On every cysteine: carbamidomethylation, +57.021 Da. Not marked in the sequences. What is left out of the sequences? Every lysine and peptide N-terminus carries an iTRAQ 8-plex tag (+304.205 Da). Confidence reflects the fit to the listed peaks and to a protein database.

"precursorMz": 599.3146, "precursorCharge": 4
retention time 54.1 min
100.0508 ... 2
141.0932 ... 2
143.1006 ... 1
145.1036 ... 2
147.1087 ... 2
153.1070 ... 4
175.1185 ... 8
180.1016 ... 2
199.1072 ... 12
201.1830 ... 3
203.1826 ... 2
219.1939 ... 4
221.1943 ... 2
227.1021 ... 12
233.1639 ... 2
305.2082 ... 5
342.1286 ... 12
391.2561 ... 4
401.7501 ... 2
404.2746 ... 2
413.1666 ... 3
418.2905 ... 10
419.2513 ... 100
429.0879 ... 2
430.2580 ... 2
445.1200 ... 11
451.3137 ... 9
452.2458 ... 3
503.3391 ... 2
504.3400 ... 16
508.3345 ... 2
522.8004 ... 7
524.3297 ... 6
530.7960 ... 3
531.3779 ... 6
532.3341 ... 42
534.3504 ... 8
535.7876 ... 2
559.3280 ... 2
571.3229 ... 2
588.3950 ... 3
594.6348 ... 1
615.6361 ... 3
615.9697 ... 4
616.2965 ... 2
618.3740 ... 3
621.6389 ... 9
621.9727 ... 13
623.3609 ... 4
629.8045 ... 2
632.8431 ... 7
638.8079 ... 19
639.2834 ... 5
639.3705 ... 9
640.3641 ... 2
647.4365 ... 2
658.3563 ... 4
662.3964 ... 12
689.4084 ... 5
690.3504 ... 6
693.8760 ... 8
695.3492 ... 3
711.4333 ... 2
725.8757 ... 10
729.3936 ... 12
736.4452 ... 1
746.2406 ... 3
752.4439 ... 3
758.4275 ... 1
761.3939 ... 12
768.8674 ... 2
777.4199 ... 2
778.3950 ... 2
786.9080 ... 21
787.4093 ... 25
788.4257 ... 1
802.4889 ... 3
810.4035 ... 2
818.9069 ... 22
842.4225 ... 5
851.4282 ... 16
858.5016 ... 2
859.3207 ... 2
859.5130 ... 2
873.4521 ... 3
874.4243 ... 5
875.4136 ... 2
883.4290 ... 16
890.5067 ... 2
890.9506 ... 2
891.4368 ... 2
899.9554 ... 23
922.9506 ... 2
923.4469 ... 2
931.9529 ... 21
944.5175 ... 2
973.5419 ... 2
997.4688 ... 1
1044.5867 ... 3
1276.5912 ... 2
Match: NIPEDAADM[+15.9949]ARLDFNLIR (prob. 0.99)
PTMs: oxidation on M9
Theoretical neutral mass: 2393.2316 Da
Precursor error: -1.0 ppm
Backbone bonds with an ion: 13 of 17
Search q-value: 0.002
From protein: Bifunctional purine biosynthesis protein ATIC (Atic, O35567)
Residues: 80-97
Measured neutral mass: 2393.229 Da
Order taken from the database: A10-R11, F14-I17
Assignments: 175.1185 y1, 199.1072 int. PE-CO, 227.1021 int. PE, 305.2082 cleaved tag, 342.1286 int. PED, 391.2561 a1, 413.1666 int. PEDA, 419.2513 b1, 504.3400 a2, 532.3341 b2, 559.3280 y9²⁺, 621.6389 y16³⁺, 621.9727 y16³⁺ M+1, 632.8431 y10²⁺, 658.3563 y11-CH4SO²⁺, 662.3964 y5, 690.3504 y11²⁺, 693.8760 y12-CH4SO²⁺, 725.8757 y12²⁺, 729.3936 y13-CH4SO²⁺, 758.4275 b4, 761.3939 y13²⁺, 777.4199 y6, 786.9080 y14-CH4SO²⁺, 787.4093 y14-CH4SO²⁺ M+1, 818.9069 y14²⁺, 851.4282 y15-CH4SO²⁺, 873.4521 b5, 874.4243 y15-H2O²⁺, 883.4290 y15²⁺, 890.5067 y7, 899.9554 y16-CH4SO²⁺, 922.9506 y16-H2O²⁺, 923.4469 y16-NH3²⁺, 931.9529 y16²⁺

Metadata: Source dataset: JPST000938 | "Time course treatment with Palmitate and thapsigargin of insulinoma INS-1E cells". Source organism: Rattus rattus. Experimental condition: material: INS-1E insulinoma cells; strain: INS-1E. The sample was digested using trypsin. Acquisition: HCD on LTQ Orbitrap Velos.